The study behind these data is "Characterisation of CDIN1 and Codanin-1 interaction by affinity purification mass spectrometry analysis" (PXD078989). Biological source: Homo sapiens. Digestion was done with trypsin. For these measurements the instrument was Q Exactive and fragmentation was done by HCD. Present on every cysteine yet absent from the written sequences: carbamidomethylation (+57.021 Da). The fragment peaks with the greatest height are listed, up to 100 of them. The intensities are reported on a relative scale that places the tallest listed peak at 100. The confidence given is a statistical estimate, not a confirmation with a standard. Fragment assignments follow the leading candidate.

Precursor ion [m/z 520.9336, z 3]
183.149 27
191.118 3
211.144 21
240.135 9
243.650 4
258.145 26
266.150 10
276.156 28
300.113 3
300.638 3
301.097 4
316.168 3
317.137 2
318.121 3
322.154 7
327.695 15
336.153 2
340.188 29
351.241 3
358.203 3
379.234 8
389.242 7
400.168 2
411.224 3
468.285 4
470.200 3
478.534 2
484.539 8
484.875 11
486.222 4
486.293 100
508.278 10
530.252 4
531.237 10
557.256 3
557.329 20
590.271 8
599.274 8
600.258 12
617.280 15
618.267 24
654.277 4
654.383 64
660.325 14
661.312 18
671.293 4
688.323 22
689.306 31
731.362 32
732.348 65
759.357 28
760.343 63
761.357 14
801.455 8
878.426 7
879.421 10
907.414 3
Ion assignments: {"183.149": "internal-PI-CO", "211.144": "internal-PI", "243.650": "y4(2+)", "258.145": "y2-H2O", "266.150": "internal-PAP", "276.156": "y2", "300.113": "b2-NH3", "316.168": "internal-AFP", "317.137": "b2", "327.695": "y6(2+)", "336.153": "b6-H2O(2+)", "340.188": "internal-PIE", "379.234": "internal-PAPI", "389.242": "y3", "411.224": "internal-APIE", "468.285": "y4-H2O", "486.293": "y4", "508.278": "internal-PAPIE", "531.237": "b4", "557.329": "y5", "590.271": "a5", "600.258": "b5-H2O", "618.267": "b5", "654.383": "y6", "661.312": "a6", "671.293": "b6-H2O", "689.306": "b6", "732.348": "a7", "760.343": "b7", "801.455": "y7", "879.421": "a8", "907.414": "b8"}
Hits:
- CRVN[Deamidated]SAAFPAPIEK: moderate
- CR[Deamidated]VNSAAFPAPIEK: very low
The site of the modification is ambiguous.